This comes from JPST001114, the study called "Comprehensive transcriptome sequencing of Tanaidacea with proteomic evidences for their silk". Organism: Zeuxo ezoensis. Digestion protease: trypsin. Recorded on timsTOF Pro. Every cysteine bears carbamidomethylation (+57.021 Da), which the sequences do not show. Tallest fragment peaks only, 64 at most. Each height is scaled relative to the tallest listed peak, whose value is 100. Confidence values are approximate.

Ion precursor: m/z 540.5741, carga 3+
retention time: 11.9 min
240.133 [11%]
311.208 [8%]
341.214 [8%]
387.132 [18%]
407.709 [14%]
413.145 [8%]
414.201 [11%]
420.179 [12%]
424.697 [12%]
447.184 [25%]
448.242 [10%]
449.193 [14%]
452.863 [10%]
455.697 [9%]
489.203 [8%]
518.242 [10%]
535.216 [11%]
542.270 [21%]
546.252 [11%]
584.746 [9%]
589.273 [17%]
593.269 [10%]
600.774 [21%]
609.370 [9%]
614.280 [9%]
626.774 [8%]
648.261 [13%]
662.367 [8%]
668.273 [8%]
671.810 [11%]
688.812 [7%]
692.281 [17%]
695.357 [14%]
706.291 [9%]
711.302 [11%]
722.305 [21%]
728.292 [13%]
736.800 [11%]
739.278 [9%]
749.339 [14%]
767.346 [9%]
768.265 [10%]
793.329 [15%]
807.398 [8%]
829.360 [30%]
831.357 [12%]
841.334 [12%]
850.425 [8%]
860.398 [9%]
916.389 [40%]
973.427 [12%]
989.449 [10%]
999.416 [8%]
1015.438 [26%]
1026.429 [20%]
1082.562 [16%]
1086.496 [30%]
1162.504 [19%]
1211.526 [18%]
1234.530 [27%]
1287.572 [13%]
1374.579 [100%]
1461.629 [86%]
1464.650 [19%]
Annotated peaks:
518.242 y5
829.360 y8
916.389 y9
1086.496 y11
600.774 y12(2+)
1287.572 y13
1374.579 y14
1461.629 y15
420.179 b5
1015.438 b11
722.305 y15-H2O(2+)
455.697 b10-H2O(2+)
Match: SASSSNAVSHSSAFSHG [firm, 99%]
Mods: none
Chemical formula: C65H98N22O27
Calculated mass: 1618.6972 Da
Error: +2.0 ppm
Bonds covered: 9 of 16
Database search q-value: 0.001
Protein match: Fibroin 2B (A0A8K1SRF9)
Residues: 1155-1171
Precursor neutral mass: 1618.700 Da
Specificity: one end was not made by the enzyme
Stretches of unproven order: S1-A2, A7-V8, H10-S11, A13-G17